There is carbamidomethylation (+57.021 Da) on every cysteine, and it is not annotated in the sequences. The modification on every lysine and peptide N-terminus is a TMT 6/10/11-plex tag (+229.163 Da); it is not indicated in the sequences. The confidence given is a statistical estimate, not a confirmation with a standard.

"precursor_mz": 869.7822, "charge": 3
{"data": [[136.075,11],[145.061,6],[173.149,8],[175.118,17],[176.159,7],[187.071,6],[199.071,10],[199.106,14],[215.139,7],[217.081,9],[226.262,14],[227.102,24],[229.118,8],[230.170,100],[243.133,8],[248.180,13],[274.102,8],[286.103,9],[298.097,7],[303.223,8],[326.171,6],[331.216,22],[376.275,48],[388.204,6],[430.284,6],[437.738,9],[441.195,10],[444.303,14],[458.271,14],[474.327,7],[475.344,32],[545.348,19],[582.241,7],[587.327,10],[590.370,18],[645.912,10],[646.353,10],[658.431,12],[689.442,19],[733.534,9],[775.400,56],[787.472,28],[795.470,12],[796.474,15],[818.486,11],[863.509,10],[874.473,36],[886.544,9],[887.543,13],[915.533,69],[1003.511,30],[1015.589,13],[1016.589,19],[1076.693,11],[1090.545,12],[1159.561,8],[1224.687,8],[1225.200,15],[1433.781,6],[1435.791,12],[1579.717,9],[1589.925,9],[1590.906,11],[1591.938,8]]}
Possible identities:
1. SLSEEVESSESGELPEVDVK, probability 0.99
Modified residues: only the fixed ones | Molecular formula: C105[13C]8H185N23[15N]2O44 | Matched intensity: 50% | Backbone bonds with an ion: 13 of 19 | Species: Homo sapiens | Neutral mass: 2606.325 Da | Order not fixed by the main ion series: S1-L2, S3-E4, S9-E13
Marked peaks:
376.28 → y1+
475.34 → y2+
590.37 → y3+
689.44 → y4+
818.49 → y5+
915.53 → y6+
458.27 → y6++
430.28 → b2+
646.35 → b4+
775.40 → b5+
874.47 → b6+
1003.51 → b7+
1090.55 → b8+
1579.72 → b13+
1159.56 → b9-H2O+
274.10 → internal-ESG
326.17 → internal-PEV
441.20 → internal-PEVD
230.17 → cleaved tag

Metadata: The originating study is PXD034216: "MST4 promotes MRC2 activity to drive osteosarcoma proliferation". The biological source of the sample is Homo sapiens. Sample conditions: strain: SaOS-2; material: osteosarcoma cells; tmt mix: MST4 overexpression and empty vector control, three replicates each. Peptides were produced with trypsin as the protease. Instrument: Orbitrap Fusion; fragmentation: HCD.